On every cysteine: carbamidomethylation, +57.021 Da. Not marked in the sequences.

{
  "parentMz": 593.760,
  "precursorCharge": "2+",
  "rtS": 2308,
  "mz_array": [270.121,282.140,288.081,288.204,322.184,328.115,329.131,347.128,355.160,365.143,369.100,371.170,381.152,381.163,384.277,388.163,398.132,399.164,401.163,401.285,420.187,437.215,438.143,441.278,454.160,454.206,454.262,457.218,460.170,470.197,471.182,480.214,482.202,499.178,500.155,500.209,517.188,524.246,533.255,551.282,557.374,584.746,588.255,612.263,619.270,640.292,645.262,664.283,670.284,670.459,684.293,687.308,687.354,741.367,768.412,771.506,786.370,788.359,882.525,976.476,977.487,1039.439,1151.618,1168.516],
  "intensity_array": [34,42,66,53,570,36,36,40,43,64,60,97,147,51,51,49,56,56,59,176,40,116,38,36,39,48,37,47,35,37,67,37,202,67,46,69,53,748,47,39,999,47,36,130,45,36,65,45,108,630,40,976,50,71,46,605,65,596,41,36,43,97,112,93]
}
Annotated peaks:
- 322.184: y(2) +FR
- 437.215: y(3) +D
- 524.246: y(4) +S
- 687.308: y(5) +Y
- 788.359: y(6) +T
- 399.164: b(3) +[Gln->pyro-Glu]-QTW
- 500.209: b(4) +T
- 420.187: y(3)-NH3
- 670.284: y(5)-NH3
- 381.152: b(3)-H2O
- 482.202: b(4)-H2O
- 645.262: b(5)-H2O
- 371.170: a(3)
- 584.746: precursor-H2O^2+
Best hit: [Gln->pyro-Glu]-QTWTYSDFR (0.99)
Modified residues: cyclisation to pyroglutamate on the N-terminus
Protein: TonB dependent receptor (CCNA_03615, A0A0H3CDK2)
Position in protein: 558-566
Order taken from the database: Q1-W3, F8-R9
Likely also present: GDDQTLGVLLR (2+, m/z 593.82): b(3) 288.081, y(2) 288.204, y(3) 401.285, b(5) 517.188, y(5) 557.374, y(6) 670.459, y(7) 771.506

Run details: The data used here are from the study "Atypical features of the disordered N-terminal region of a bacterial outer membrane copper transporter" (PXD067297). Sample organism: Caulobacter vibrioides NA1000. Conditions of this sample: strain: NA1000; medium: PYE. Proteolysis: trypsin. Analysis was carried out on timsTOF Pro.